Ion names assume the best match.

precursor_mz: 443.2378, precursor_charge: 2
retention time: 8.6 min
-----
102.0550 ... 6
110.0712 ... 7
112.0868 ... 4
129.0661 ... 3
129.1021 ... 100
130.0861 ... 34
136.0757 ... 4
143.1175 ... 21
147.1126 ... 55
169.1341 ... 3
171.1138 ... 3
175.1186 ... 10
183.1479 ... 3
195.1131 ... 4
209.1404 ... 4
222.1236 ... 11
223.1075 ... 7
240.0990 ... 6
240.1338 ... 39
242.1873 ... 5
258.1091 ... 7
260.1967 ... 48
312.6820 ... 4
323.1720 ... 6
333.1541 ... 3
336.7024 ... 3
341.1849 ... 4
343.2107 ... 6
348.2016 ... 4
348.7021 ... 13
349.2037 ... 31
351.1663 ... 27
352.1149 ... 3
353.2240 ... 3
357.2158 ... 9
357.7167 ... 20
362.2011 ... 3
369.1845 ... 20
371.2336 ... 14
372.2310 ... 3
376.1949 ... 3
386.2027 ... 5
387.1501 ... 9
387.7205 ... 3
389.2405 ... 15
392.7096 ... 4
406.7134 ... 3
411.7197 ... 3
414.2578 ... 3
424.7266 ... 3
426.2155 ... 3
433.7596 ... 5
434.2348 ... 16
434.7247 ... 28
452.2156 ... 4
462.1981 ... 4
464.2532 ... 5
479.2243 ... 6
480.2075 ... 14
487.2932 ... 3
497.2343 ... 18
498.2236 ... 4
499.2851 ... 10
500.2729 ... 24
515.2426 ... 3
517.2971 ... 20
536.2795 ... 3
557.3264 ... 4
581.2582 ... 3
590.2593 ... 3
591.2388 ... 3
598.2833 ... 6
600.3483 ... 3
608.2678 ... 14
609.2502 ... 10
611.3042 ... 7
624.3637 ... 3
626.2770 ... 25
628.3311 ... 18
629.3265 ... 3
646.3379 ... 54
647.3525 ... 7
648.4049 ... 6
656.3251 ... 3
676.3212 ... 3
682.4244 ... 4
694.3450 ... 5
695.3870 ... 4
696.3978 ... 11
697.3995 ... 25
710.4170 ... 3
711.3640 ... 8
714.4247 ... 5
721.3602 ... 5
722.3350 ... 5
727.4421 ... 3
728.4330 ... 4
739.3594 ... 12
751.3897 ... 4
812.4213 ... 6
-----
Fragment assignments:
| m/z | ion |
|---|---|
| 102.0550 | imm(E) |
| 129.1021 | y1-H2O |
| 130.0861 | y1-NH3 |
| 147.1126 | y1 |
| 222.1236 | b3-H2O |
| 240.0990 | internal-EQ-H2O |
| 240.1338 | b3 |
| 242.1873 | y2-H2O |
| 258.1091 | internal-EQ |
| 260.1967 | y2 |
| 351.1663 | b4-H2O |
| 387.1501 | internal-EQE |
| 389.2405 | y3 |
| 434.2348 | parent-H2O^2+ |
| 434.7247 | parent-NH3^2+ |
| 479.2243 | b5-H2O |
| 480.2075 | b5-NH3 |
| 497.2343 | b5 |
| 499.2851 | y4-H2O |
| 500.2729 | y4-NH3 |
| 517.2971 | y4 |
| 598.2833 | a6 |
| 608.2678 | b6-H2O |
| 609.2502 | b6-NH3 |
| 626.2770 | b6 |
| 628.3311 | y5-H2O |
| 646.3379 | y5 |
| 711.3640 | a7 |
| 722.3350 | b7-NH3 |
| 739.3594 | b7 |
Hits:
1) PAAEQELK - 98%
Mods: none
Molecular formula: C38H64N10O14
Calculated mass: 884.4603 Da
Error: +0.8 ppm
Backbone bonds with an ion: 5 of 7
Observed mass: 884.461 Da
Stretches of unproven order: P1-A3

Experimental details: The sample analysed here came from Akkermansia muciniphila ATCC BAA-835. Recorded for this sample: strain: MucT (ATCC BAA-835); material: cells; medium: basal medium; treatment: vehicle control; time: 21 h. Digestion: trypsin. Fragmentation by HCD; spectra measured on Orbitrap Exploris 480.